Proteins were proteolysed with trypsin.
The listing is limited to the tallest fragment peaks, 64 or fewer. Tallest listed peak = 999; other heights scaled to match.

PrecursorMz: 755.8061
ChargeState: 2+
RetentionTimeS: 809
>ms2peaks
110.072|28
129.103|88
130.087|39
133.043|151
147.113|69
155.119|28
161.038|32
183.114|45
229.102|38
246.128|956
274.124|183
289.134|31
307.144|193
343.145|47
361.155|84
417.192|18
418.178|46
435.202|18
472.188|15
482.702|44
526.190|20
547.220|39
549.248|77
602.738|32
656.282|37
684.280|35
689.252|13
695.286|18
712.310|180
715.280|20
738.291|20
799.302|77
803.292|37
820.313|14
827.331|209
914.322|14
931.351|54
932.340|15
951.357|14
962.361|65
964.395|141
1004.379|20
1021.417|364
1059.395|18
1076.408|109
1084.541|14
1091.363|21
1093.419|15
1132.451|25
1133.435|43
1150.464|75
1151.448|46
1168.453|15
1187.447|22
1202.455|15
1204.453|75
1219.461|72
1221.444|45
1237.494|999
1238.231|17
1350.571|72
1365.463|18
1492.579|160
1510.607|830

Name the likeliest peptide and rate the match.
{"C[+57.0215]IGESHDYNQC[+57.0215]K": "99%"}

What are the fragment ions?
110.07 imm. H; 129.10 y1-H2O; 130.09 y1-NH3; 133.04 a1; 147.11 y1; 246.13 a2; 274.12 b2; 289.13 y2-H2O; 307.14 y2; 417.19 y3-H2O; 418.18 y3-NH3; 435.20 y3; 482.70 y7(2+); 547.22 b5; 549.25 y4; 602.74 b10(2+); 656.28 a6; 684.28 b6; 695.29 y5-NH3; 712.31 y5; 799.30 b7; 827.33 y6; 962.36 b8; 964.40 y7; 1059.40 b9-NH3; 1076.41 b9; 1187.45 b10-NH3; 1204.45 b10; 1219.46 y10-H2O; 1237.49 y10; 1350.57 y11; 1510.61 precursor